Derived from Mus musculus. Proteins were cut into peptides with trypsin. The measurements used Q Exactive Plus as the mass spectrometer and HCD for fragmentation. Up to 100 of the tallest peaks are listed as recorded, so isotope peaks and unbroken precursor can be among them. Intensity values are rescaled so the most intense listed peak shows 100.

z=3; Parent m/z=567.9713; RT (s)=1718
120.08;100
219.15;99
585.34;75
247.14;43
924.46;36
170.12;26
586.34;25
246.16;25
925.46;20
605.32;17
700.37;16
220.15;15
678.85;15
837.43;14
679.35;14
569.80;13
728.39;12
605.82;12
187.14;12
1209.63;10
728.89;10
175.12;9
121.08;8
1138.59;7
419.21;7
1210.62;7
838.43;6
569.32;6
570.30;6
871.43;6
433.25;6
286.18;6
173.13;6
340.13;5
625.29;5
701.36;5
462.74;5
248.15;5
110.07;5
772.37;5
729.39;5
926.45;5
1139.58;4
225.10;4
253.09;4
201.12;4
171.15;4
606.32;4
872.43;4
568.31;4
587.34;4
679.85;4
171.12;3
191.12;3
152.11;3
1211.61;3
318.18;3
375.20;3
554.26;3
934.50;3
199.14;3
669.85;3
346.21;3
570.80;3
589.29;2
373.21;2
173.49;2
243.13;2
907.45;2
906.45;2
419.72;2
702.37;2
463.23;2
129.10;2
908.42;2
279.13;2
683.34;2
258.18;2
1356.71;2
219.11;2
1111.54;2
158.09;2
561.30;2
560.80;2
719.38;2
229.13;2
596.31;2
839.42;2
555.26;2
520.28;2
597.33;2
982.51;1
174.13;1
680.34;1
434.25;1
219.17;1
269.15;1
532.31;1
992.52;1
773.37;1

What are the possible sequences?
FVVFAK(+86.04)SHDPIEAR (0.90)

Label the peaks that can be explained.
imm H (110.07), imm F (120.08), imm F M+1 (121.08), y1-NH3 (158.09), int(VV-CO) (171.15), y1 (175.12), int(VV) (199.14), a2 (219.15), a2 M+1 (220.15), int(SH) (225.10), int(IE) (243.13), y2 (246.16), b2 (247.14), b2 M+1 (248.15), int(HD) (253.09), int(AK(+86.04)-CO) (258.18), int(AK(+86.04)) (286.18), int(VFA) (318.18), int(SHD) (340.13), b3 (346.21), int(AK(+86.04)S) (373.21), y3 (375.20), y7++ (419.21), y7++ M+1 (419.72), b7++ (433.25), y8++ (462.74), int(HDPI) (463.23), int(K(+86.04)SHD) (554.26), int(K(+86.04)SHD) M+1 (555.26), y9-H2O++ (560.80), y9-H2O++ M+1 (561.30), y9++ (569.80), y9++ M+1 (570.30), y9++ M+2 (570.80), y5 (585.34), y5 M+1 (586.34), y5 M+2 (587.34), y10-H2O++ (596.31), y10++ (605.32), y10++ M+1 (605.82), y10++ M+2 (606.32), y11-H2O++ (669.85), y11++ (678.85), y11++ M+1 (679.35), y11++ M+2 (679.85), y6-NH3 (683.34), y6 (700.37), y12-H2O++ (719.38), y12++ (728.39), y12++ M+1 (728.89), y12++ M+2 (729.39), y7 (837.43), y7 M+1 (838.43), y8-H2O (906.45), y8 (924.46), y8 M+1 (925.46), y9 (1138.59), y10 (1209.63), y10 M+1 (1210.62)

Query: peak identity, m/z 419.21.
Ion: y7++. m/z: 419.21. Corresponds to the last 7 residues (HDPIEAR), charge 2+.